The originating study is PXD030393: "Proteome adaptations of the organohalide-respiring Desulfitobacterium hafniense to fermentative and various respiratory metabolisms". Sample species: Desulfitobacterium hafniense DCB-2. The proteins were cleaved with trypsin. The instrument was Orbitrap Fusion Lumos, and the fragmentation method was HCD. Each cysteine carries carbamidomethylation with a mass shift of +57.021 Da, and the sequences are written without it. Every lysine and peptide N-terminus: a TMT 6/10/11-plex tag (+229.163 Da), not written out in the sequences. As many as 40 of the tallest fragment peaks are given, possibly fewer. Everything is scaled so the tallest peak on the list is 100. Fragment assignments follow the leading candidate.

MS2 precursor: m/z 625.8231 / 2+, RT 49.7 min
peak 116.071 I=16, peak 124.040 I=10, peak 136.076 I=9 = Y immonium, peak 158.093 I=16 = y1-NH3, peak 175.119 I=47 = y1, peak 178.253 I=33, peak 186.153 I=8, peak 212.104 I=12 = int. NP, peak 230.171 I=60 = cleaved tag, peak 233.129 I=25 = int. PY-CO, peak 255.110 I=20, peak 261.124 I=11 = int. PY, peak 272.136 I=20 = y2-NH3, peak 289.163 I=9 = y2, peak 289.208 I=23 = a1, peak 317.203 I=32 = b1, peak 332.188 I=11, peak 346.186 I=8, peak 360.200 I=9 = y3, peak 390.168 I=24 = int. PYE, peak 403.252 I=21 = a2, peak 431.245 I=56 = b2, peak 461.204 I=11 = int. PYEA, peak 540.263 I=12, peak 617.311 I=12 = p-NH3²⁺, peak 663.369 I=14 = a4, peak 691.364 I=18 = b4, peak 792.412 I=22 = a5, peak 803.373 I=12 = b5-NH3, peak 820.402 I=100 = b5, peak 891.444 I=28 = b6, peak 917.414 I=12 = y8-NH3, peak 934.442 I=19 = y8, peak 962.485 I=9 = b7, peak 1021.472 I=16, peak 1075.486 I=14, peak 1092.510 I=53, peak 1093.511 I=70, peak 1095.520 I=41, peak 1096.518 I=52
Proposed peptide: SNPYEAANR (confident, 99%)
Intensity explained: 63%; Bond coverage: 7 of 8; Protein: RNA polymerase, sigma 28 subunit, FliA/WhiG (Dhaf_4127, B8FTP4)